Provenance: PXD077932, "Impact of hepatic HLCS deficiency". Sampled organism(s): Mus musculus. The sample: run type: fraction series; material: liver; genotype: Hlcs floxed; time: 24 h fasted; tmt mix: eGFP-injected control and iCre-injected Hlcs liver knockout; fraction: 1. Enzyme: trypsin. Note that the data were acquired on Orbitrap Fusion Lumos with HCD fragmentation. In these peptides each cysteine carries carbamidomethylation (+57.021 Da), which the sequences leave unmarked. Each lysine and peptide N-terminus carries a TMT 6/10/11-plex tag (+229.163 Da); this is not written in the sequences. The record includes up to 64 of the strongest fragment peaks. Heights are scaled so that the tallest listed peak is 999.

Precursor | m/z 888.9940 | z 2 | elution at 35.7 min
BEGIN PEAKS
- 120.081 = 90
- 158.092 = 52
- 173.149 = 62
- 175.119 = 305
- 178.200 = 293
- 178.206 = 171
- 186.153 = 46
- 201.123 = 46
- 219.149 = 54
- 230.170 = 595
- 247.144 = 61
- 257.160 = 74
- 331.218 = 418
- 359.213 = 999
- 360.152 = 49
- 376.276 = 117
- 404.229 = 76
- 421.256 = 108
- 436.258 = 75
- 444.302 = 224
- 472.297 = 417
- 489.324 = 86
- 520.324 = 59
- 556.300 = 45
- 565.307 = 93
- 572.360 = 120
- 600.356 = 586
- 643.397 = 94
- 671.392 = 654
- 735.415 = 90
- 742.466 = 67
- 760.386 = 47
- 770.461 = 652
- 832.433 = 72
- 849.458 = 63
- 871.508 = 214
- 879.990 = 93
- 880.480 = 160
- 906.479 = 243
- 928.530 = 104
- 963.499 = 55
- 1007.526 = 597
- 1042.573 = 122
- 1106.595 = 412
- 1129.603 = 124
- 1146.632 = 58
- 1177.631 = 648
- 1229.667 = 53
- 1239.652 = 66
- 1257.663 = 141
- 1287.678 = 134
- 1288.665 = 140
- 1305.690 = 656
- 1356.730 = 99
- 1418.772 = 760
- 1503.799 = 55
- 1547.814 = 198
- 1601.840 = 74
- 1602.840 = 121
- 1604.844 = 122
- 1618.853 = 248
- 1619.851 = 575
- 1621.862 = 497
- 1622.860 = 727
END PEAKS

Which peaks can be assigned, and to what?
y1	175.119
y3	421.256
y4	520.324
y6	735.415
y7	849.458
y8	906.479
y9	1007.526
y10	1106.595
y11	1177.631
y12	1305.690
y13	1418.772
b1	359.213
b2	472.297
b3	600.356
b4	671.392
b5	770.461
b6	871.508
b7	928.530
b8	1042.573
b9	1129.603
b10	1257.663
b11	1356.730
b12	1503.799
y1-NH3	158.092
y2-NH3	257.160
y3-NH3	404.229
y7-NH3	832.433
y12-H2O	1287.678
y12-NH3	1288.665
b10-H2O	1239.652
a1	331.218
a2	444.302
a3	572.360
a4	643.397
a5	742.466
a10	1229.667
parent-H2O++	879.990
parent-NH3++	880.480
int VT	201.123
int VF-CO	219.149
int VF	247.144
int TGNS	360.152
imm. F	120.081
whole tag	230.170

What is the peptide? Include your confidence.
EIQAVTGNSQVFVR (99%)